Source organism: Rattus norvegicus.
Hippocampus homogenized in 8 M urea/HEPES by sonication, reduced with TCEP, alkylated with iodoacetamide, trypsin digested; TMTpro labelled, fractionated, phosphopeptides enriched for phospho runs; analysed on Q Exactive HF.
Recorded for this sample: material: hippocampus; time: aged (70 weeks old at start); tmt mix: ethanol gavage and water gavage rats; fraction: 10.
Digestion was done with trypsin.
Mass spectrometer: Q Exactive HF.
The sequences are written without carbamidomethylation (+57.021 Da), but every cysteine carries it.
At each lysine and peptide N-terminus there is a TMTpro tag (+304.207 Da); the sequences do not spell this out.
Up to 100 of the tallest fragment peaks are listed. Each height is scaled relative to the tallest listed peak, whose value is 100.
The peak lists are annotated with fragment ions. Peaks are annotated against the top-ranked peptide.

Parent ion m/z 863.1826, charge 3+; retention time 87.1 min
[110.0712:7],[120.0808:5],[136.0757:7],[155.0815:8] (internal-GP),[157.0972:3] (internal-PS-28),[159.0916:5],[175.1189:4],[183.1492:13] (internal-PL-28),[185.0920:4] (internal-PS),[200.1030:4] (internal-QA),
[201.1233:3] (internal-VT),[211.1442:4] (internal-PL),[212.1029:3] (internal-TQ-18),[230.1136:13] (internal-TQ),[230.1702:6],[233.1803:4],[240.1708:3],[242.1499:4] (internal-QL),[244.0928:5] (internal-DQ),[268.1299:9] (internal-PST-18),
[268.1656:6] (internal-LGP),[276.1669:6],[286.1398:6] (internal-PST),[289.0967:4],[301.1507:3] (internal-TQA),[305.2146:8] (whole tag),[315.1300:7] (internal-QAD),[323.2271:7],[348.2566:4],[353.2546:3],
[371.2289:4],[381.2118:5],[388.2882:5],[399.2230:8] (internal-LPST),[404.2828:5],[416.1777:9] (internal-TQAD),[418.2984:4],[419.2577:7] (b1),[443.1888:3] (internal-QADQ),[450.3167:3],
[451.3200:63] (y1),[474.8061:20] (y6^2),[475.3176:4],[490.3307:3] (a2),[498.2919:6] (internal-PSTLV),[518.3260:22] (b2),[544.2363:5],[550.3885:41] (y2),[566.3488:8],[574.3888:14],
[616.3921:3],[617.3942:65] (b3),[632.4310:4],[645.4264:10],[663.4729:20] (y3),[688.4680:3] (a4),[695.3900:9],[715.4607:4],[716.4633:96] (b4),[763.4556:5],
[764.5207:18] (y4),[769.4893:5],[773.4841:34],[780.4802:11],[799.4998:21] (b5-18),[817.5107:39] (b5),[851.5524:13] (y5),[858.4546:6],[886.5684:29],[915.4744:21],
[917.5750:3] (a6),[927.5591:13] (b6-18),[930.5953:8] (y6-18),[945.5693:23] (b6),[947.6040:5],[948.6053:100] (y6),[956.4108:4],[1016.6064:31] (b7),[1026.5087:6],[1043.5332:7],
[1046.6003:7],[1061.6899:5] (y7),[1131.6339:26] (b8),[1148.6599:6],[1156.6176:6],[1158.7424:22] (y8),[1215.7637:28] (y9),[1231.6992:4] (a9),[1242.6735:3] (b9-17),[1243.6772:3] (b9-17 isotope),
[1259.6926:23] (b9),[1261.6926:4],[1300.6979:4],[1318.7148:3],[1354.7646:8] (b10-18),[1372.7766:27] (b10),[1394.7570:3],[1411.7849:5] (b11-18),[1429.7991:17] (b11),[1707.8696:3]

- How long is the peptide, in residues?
  19 amino acid residues.

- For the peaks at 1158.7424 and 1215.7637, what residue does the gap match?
  The two peaks differ by 57.0213; this matches glycine (G), residue mass 57.0215.

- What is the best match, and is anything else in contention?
  NVVVTQADQLGPLPSTLVK
How sure: confident
Lower-ranked matches: none